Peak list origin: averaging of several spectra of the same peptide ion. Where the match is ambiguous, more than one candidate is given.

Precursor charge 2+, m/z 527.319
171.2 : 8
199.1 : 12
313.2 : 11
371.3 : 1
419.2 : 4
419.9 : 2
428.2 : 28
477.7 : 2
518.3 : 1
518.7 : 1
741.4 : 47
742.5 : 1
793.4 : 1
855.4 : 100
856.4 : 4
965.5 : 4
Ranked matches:
  VVNPDIVVAK (0.90)
Monoisotopic mass: 1052.6230 Da; Matched intensity: 94%; Cleavages seen: 2 of 9
Explained peaks: 171.2 -> a2 | 199.1 -> b2 | 313.2 -> b3 | 419.2 -> y8-H2O++ | 428.2 -> y8++ | 741.4 -> y7 | 742.5 -> y7 13C | 855.4 -> y8 | 856.4 -> y8 13C

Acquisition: Sample source (organism): Schizosaccharomyces pombe. For these spectra the fragmentation method was CID. MS2 resolution: low (0.5 m/z tolerance).